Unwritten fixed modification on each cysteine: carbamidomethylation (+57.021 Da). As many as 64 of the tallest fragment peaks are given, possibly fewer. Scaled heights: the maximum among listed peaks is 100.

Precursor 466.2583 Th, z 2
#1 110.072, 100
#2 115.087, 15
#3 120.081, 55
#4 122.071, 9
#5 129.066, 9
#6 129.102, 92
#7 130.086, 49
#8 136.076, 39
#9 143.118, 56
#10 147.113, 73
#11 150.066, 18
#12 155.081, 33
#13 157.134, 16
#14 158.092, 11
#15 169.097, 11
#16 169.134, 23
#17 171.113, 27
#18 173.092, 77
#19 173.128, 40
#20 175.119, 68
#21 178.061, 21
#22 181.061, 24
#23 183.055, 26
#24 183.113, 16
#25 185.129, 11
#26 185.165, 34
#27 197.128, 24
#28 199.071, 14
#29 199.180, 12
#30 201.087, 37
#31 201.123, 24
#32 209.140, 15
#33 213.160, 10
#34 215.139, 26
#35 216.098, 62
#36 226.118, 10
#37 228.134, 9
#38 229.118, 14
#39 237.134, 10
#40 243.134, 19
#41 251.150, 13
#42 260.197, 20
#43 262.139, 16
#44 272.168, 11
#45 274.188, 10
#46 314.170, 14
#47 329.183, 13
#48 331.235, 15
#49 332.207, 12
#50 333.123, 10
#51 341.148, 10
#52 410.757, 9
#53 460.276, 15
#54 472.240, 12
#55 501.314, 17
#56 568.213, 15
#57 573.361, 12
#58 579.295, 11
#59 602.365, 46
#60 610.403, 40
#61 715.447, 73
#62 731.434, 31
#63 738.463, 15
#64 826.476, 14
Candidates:
1) AESAIEALK (high, 99%)
Calculated monoisotopic mass: 930.5022 Da
Precursor mass error: -0.2 ppm
Cleavages seen: 6 of 8
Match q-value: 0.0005
Measured neutral mass: 930.502 Da
Peaks accounted for: 129.10 (y1-H2O) | 130.09 (y1-NH3) | 147.11 (y1) | 173.09 (a2) | 201.09 (b2) | 260.20 (y2) | 314.17 (int. AIE) | 331.24 (y3) | 341.15 (b4-H2O) | 460.28 (y4) | 472.24 (b5) | 573.36 (y5) | 731.43 (y7)

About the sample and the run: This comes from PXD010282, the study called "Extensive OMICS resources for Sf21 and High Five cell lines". The study covers Spodoptera frugiperda and Trichoplusia ni. Sample details: strain: Sf21; material: cells; extract: tryptic peptides, high pH reversed-phase prefractionated; method: MaxQuant Andromeda peak list, HCD FTMS. The peptides result from digestion with trypsin. Where isotope peaks gave a fragment's charge, it was converted to its singly charged m/z.